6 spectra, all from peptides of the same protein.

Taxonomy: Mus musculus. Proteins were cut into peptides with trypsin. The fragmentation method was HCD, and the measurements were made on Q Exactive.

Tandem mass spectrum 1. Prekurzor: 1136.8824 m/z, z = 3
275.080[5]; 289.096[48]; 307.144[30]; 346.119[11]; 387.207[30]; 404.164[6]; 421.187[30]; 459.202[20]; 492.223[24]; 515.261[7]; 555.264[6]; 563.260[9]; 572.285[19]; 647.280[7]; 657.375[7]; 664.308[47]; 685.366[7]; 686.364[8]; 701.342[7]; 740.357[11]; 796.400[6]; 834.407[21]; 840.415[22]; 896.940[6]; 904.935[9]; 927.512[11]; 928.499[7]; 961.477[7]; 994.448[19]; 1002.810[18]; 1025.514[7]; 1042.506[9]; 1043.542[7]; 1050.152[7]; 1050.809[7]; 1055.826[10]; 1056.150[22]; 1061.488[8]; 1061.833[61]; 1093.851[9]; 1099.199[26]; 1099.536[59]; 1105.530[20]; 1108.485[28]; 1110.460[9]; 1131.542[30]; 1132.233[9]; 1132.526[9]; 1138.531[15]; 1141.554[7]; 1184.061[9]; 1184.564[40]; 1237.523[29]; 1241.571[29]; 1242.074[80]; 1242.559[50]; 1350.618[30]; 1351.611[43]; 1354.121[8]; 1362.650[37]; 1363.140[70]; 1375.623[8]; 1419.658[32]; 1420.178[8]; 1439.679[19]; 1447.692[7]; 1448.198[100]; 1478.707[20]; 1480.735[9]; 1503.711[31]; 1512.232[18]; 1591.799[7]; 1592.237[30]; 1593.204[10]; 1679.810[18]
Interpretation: ILC(cam)QGLK(gg)DSAC(cam)QLESLKLENC(cam)GITAANC(cam)K [0.99]
Peak identities:
- y(2), 307.14
- internal C(cam)QG, 346.12
- b(3), 387.21
- y(3)-NH3, 404.16
- y(3), 421.19
- internal LC(cam)QG, 459.20
- y(4), 492.22
- b(4), 515.26
- b(5)-NH3, 555.26
- y(5), 563.26
- b(5), 572.29
- y(6)-NH3, 647.28
- a(6), 657.38
- y(6), 664.31
- b(6), 685.37
- y(14) 2+, 796.40
- y(8), 834.41
- b(7), 927.51
- y(9), 994.45
- b(8)-NH3, 1025.51
- y(27) 3+, 1061.49
- y(10), 1108.49
- y(20)-H2O 2+, 1131.54
- y(21) 2+, 1184.06
- y(11), 1237.52
- y(22) 2+, 1241.57
- y(22) 2+ isotope, 1242.07
- y(12), 1350.62
- y(12) isotope, 1351.61
- y(23)-NH3 2+, 1354.12
- y(23) 2+, 1362.65
- y(23) 2+ isotope, 1363.14
- y(25) 2+, 1447.69
- y(13), 1478.71
- y(14), 1591.80

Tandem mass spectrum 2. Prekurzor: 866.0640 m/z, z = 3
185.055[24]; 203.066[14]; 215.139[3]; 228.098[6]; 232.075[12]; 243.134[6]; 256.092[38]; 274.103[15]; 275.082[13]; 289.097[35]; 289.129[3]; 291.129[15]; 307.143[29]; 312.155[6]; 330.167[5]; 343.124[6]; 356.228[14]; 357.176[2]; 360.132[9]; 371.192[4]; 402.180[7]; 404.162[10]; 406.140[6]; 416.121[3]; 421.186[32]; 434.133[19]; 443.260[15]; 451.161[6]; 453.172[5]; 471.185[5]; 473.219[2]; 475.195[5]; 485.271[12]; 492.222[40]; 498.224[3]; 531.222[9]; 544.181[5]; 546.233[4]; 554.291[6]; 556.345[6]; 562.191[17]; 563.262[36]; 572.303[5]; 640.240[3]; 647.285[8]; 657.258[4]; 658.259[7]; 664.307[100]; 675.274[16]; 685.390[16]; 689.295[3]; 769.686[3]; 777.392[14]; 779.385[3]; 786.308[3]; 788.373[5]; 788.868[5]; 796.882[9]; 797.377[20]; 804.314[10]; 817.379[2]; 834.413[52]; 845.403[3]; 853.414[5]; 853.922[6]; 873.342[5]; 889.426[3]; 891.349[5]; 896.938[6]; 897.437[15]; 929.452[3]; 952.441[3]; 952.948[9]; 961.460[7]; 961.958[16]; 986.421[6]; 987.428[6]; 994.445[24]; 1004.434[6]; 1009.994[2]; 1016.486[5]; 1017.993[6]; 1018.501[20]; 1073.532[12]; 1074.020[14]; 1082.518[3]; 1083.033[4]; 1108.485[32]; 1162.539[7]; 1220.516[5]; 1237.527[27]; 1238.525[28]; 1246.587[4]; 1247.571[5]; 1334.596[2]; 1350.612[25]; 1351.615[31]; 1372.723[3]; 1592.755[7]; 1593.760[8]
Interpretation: DSAC(cam)QLESLK(gg)LENC(cam)GITAANC(cam)K [0.99]
Peak identities:
- b(2)-H2O, 185.06
- b(2), 203.07
- internal IT, 215.14
- internal AC(cam), 232.08
- internal LE, 243.13
- b(3)-H2O, 256.09
- b(3), 274.10
- internal NC(cam), 275.08
- internal C(cam)Q, 289.10
- y(2), 307.14
- internal LES-H2O, 312.16
- internal LES, 330.17
- internal LK(gg), 356.23
- internal LEN, 357.18
- internal AC(cam)Q, 360.13
- internal QLE, 371.19
- internal C(cam)QL, 402.18
- y(3)-NH3, 404.16
- a(4), 406.14
- b(4)-H2O, 416.12
- y(3), 421.19
- b(4), 434.13
- internal SLK(gg), 443.26
- internal AC(cam)QL, 473.22
- y(4)-NH3, 475.20
- internal K(gg)LE, 485.27
- y(4), 492.22
- internal C(cam)QLE, 531.22
- b(5)-H2O, 544.18
- y(5)-NH3, 546.23
- internal SLK(gg)L, 556.35
- b(5), 562.19
- y(5), 563.26
- internal ESLK(gg), 572.30
- y(6)-NH3, 647.29
- y(6), 664.31
- b(6), 675.27
- y(7), 777.39
- b(7)-H2O, 786.31
- y(13)-NH3 2+, 788.37
- y(13)-NH3 2+ isotope, 788.87
- y(13) 2+, 796.88
- b(7), 804.31
- y(8)-NH3, 817.38
- y(8), 834.41
- y(14) 2+, 853.41
- y(14) 2+ isotope, 853.92
- b(8)-H2O, 873.34
- b(8), 891.35
- y(15) 2+, 896.94
- y(16)-NH3 2+, 952.95
- y(16) 2+, 961.46
- y(16) 2+ isotope, 961.96
- b(9)-H2O, 986.42
- b(9)-H2O isotope, 987.43
- y(9), 994.45
- b(9), 1004.43
- y(17) 2+, 1017.99
- y(10), 1108.49
- y(11), 1237.53
- y(11) isotope, 1238.53
- y(12), 1350.61
- y(12) isotope, 1351.62
- y(13), 1592.76
- y(13) isotope, 1593.76

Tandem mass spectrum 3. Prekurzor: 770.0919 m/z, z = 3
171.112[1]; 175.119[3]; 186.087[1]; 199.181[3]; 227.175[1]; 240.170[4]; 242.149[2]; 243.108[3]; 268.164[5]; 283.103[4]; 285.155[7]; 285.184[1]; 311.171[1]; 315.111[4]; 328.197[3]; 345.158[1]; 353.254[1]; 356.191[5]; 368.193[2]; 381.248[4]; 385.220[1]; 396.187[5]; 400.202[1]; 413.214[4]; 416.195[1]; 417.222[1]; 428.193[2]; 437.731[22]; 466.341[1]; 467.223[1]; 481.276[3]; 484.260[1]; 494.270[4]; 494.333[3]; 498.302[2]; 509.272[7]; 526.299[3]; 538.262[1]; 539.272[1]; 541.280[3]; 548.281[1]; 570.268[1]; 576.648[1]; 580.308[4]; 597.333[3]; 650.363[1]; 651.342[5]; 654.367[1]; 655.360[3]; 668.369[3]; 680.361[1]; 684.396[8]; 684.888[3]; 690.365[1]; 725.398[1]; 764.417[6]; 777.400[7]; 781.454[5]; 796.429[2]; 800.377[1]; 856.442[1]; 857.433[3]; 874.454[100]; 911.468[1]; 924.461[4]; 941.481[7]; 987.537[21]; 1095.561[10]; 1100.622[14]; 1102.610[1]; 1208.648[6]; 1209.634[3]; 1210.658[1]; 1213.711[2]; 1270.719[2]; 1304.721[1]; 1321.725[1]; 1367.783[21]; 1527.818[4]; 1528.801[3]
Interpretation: LGNAGIAALC(cam)PGLLLPSC(cam)K(gg)LR [0.99]
Peak identities:
- b(2), 171.11
- y(1), 175.12
- internal NA, 186.09
- internal LL-CO, 199.18
- internal LL, 227.18
- internal AGI, 242.15
- internal GNA, 243.11
- internal PGL, 268.16
- b(3), 285.16
- internal C(cam)PG, 315.11
- a(4), 328.20
- internal ALC(cam), 345.16
- b(4), 356.19
- internal PGLL, 381.25
- a(5), 385.22
- b(5)-NH3, 396.19
- b(5), 413.21
- internal AALC(cam), 416.20
- internal LC(cam)PG, 428.19
- y(6) 2+, 437.73
- y(7) 2+, 494.27
- internal PGLLL, 494.33
- a(6), 498.30
- b(6)-NH3, 509.27
- b(6), 526.30
- b(7)-NH3, 580.31
- b(7), 597.33
- b(8)-H2O, 650.36
- b(8)-NH3, 651.34
- b(8), 668.37
- y(11) 2+, 684.40
- y(4), 690.37
- y(12) 2+, 764.42
- y(5), 777.40
- b(9), 781.45
- y(6)-H2O, 856.44
- y(6)-NH3, 857.43
- y(6), 874.45
- b(10)-NH3, 924.46
- b(10), 941.48
- y(7), 987.54
- b(12), 1095.56
- y(8), 1100.62
- b(13), 1208.65
- y(9), 1213.71
- y(10), 1270.72
- b(14)-NH3, 1304.72
- b(14), 1321.73
- y(11), 1367.78
- y(12), 1527.82

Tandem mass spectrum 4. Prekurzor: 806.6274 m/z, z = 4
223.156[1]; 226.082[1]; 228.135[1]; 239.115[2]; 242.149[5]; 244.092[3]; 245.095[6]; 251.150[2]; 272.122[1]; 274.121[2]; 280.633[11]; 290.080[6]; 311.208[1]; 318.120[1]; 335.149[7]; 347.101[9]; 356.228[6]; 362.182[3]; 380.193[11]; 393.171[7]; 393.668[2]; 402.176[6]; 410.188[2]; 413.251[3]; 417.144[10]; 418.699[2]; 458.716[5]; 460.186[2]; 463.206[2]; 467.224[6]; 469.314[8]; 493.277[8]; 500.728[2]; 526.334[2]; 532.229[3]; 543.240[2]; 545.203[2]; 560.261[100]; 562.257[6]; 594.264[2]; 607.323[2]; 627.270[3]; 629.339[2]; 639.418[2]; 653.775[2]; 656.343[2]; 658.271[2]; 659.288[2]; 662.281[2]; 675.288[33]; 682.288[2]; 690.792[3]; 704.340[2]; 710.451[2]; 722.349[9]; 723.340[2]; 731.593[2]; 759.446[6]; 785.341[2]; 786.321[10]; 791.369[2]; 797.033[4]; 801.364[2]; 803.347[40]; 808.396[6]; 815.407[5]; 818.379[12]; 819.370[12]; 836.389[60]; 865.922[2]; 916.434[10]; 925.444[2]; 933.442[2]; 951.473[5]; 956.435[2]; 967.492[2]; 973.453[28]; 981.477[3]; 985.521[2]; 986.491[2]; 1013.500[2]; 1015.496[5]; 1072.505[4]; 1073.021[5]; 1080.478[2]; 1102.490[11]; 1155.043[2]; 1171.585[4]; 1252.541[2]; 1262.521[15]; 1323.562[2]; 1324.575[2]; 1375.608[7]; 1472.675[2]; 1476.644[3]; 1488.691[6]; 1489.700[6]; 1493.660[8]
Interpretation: ELHLNDNPM(ox)GDAGLK(gg)LLC(cam)EGLQDPQC(cam)R [0.99]
Peak identities:
- internal LH-CO, 223.16
- internal LN, 228.14
- internal LQ, 242.15
- internal QD, 244.09
- internal PM(ox), 245.10
- internal LH, 251.15
- y(4)-NH3 2+, 272.12
- internal LC(cam), 274.12
- y(4) 2+, 280.63
- internal C(cam)E, 290.08
- y(2)-NH3, 318.12
- y(2), 335.15
- internal C(cam)EG, 347.10
- internal LK(gg), 356.23
- b(3)-H2O, 362.18
- b(3), 380.19
- y(6)-H2O 2+, 393.17
- y(6)-NH3 2+, 393.67
- y(6) 2+, 402.18
- b(7)-NH3 2+, 410.19
- internal GLK(gg), 413.25
- internal PM(ox)GD, 417.14
- b(7) 2+, 418.70
- y(7) 2+, 458.72
- internal LC(cam)EG, 460.19
- y(3), 463.21
- b(8) 2+, 467.22
- internal LK(gg)L, 469.31
- b(4), 493.28
- internal GLK(gg)L, 526.33
- b(9)-NH3 2+, 532.23
- y(4)-NH3, 543.24
- internal PM(ox)GDAG, 545.20
- y(4), 560.26
- b(5), 607.32
- b(12)-NH3 2+, 653.78
- b(12) 2+, 662.28
- y(5), 675.29
- b(13)-NH3 2+, 682.29
- b(13) 2+, 690.79
- b(6)-H2O, 704.34
- b(6), 722.35
- y(6)-H2O, 785.34
- y(6)-NH3, 786.32
- y(6), 803.35
- a(7), 808.40
- b(7)-H2O, 818.38
- b(7)-NH3, 819.37
- b(7), 836.39
- y(13) 2+, 865.92
- y(7), 916.43
- b(8), 933.44
- y(8)-NH3, 956.44
- y(8), 973.45
- y(16) 2+, 986.49
- y(18) 2+, 1072.51
- b(9), 1080.48
- y(9), 1102.49
- y(10), 1262.52
- b(12), 1323.56
- b(12) isotope, 1324.58
- y(11), 1375.61
- b(14)-NH3, 1476.64
- y(12), 1488.69
- y(12) isotope, 1489.70
- b(14), 1493.66

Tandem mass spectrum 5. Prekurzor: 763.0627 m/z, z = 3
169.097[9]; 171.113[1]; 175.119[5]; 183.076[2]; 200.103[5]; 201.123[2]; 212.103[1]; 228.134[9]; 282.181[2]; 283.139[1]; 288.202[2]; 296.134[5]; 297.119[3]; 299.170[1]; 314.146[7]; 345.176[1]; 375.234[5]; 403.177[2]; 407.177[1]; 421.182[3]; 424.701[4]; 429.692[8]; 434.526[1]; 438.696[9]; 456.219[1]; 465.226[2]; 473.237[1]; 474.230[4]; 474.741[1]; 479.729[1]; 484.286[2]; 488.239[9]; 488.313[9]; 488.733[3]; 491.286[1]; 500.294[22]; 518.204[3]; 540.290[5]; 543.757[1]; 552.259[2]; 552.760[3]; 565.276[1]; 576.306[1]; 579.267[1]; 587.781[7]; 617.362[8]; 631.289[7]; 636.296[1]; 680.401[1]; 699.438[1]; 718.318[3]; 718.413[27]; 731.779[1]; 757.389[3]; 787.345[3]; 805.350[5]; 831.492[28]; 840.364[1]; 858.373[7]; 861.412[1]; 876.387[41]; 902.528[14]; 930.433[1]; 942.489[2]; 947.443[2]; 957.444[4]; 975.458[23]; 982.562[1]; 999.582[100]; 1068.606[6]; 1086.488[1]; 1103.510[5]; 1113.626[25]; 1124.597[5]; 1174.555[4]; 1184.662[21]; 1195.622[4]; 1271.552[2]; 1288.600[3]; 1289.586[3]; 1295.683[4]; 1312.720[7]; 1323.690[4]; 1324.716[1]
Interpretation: C(cam)K(gg)DISSAVQANPALTELSLR [0.99]
Peak identities:
- internal PA, 169.10
- internal AV, 171.11
- y(1), 175.12
- internal QA, 200.10
- internal IS, 201.12
- internal NP, 212.10
- internal VQ, 228.13
- internal PAL, 282.18
- internal ANP, 283.14
- y(2), 288.20
- internal AVQ, 299.17
- internal QAN, 314.15
- internal SSAV, 345.18
- y(3), 375.23
- b(2), 403.18
- b(7)-H2O 2+, 429.69
- b(7) 2+, 438.70
- y(4), 488.31
- y(9)-H2O 2+, 491.29
- y(9) 2+, 500.29
- b(3), 518.20
- b(9) 2+, 552.26
- b(10)-NH3 2+, 579.27
- b(10) 2+, 587.78
- y(5), 617.36
- b(4), 631.29
- b(5), 718.32
- y(6), 718.41
- parent-NH3 3+, 757.39
- b(6)-H2O, 787.35
- b(6), 805.35
- y(7), 831.49
- b(7)-H2O, 858.37
- b(7), 876.39
- y(8), 902.53
- b(8)-H2O, 957.44
- b(8), 975.46
- y(9)-NH3, 982.56
- y(9), 999.58
- b(9)-NH3, 1086.49
- b(9), 1103.51
- y(10), 1113.63
- b(10), 1174.56
- y(11), 1184.66
- b(11), 1288.60
- y(12)-NH3, 1295.68
- y(12), 1312.72

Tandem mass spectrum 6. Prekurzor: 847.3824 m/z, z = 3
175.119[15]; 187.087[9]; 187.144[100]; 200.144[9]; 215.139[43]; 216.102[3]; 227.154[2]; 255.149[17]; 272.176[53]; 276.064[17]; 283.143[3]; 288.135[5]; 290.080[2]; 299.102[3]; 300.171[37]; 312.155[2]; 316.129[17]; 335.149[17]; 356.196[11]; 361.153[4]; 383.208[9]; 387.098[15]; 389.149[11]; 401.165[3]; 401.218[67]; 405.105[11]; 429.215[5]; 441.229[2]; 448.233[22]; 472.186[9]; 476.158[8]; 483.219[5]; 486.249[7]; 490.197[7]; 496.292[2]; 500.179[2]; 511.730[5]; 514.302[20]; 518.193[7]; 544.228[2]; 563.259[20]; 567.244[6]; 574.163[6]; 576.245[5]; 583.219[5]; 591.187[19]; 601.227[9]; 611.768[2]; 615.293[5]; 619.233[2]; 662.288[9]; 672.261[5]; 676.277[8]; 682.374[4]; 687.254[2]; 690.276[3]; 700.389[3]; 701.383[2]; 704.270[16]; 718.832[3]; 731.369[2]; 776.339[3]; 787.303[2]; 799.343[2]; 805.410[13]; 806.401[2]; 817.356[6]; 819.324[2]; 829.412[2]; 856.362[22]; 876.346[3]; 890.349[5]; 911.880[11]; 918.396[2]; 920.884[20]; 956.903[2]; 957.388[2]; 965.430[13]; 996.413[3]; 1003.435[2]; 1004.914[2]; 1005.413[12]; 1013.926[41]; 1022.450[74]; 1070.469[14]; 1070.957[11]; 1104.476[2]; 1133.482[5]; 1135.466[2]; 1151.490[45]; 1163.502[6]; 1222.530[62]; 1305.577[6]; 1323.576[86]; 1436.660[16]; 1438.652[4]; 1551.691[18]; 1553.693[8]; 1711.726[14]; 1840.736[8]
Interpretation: TLWLWEC(cam)DITAEGC(cam)K(gg)DLC(cam)R [0.99]
Peak identities:
- y(1), 175.12
- a(2), 187.14
- b(2), 215.14
- internal LW-CO, 272.18
- internal C(cam)D, 276.06
- internal WE-CO, 288.14
- internal EC(cam), 290.08
- internal LW, 300.17
- internal WE, 316.13
- y(2), 335.15
- b(3)-H2O, 383.21
- internal EC(cam)D-H2O, 387.10
- internal C(cam)DI, 389.15
- b(3), 401.22
- internal EC(cam)D, 405.11
- internal LWE, 429.22
- y(3), 448.23
- internal WEC(cam), 476.16
- y(6) 2+, 483.22
- internal WLW, 486.25
- internal C(cam)DIT, 490.20
- b(4)-H2O, 496.29
- y(7) 2+, 511.73
- b(4), 514.30
- internal EC(cam)DI, 518.19
- y(4), 563.26
- y(8)-H2O 2+, 567.24
- y(8) 2+, 576.25
- internal WEC(cam)D, 591.19
- y(9) 2+, 611.77
- internal WLWE, 615.29
- y(10) 2+, 662.29
- b(5)-H2O, 682.37
- b(5), 700.39
- y(11) 2+, 718.83
- y(12) 2+, 776.34
- b(6), 829.41
- y(13) 2+, 856.36
- y(14)-H2O 2+, 911.88
- y(14) 2+, 920.88
- y(6), 965.43
- y(15)-H2O 2+, 1004.91
- y(7)-NH3, 1005.41
- y(15) 2+, 1013.93
- y(7), 1022.45
- y(16) 2+, 1070.47
- b(8), 1104.48
- y(8)-H2O, 1133.48
- y(8), 1151.49
- y(17) 2+, 1163.50
- y(9), 1222.53
- y(10)-H2O, 1305.58
- y(10), 1323.58
- y(11), 1436.66
- y(12), 1551.69
- y(13), 1711.73

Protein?
Ribonuclease inhibitor (Rnh1, Q91VI7).

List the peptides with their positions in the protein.
CKDISSAVQANPALTELSLR (40-59), ELHLNDNPMGDAGLKLLCEGLQDPQCR (112-138), ILCQGLKDSACQLESLKLENCGITAANCK (184-212), DSACQLESLKLENCGITAANCK (191-212), LGNAGIAALCPGLLLPSCKLR (234-254), TLWLWECDITAEGCKDLCR (255-273).

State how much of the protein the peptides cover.
That is 116 of 456 residues, so 25%.